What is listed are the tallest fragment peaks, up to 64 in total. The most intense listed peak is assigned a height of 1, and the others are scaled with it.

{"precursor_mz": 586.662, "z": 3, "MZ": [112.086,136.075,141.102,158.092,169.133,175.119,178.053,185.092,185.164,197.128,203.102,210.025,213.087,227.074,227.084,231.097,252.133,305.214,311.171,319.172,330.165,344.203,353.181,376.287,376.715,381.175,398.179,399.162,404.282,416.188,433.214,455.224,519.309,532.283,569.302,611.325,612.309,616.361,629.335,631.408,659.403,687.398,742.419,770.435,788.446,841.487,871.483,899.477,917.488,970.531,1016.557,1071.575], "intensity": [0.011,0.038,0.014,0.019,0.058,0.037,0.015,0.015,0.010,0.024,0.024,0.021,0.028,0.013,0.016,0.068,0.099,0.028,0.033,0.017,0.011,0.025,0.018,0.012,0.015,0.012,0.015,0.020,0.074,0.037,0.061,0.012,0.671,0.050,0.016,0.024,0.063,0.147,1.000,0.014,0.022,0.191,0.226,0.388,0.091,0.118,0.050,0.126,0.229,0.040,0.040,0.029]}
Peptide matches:
  [TMTpro]-VDPATEVIPVNGSR, near certain, 99%
Molecular formula: C70[13C]7H129N19[15N]2O25 | Share of listed intensity explained: 91% | Cleavages seen: 12 of 13 | Order taken from the database: G12-S13
What each peak is:
ion	m/z
y6	629.34
b2	519.31
b5-H2O	770.44
b6	917.49
y7	742.42
b4	687.40
b3	616.36
b6-H2O	899.48
y8	841.49
b5	788.45
b1	404.28
int(TE)	231.10
y6-NH3	612.31
y4	433.21
int(PV-CO)	169.13
y5	532.28
y9	970.53
b7	1016.56
y4-NH3	416.19
y1	175.12
int(PVN)	311.17
y10	1071.58
int(DP)	213.09
whole tag	305.21
int(TE-CO)	203.10
int(PV)	197.13
y6-H2O	611.33
a4	659.40
y1-NH3	158.09
y3	319.17
int(DP-CO)	185.09
a1	376.29
int(PVNGS)	455.22
int(TEV)	330.17
imm. R-NH3	112.09

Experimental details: The digest was prepared with trypsin. Data acquired on Orbitrap Exploris 480. Note that fragments of known charge are reported as if singly charged.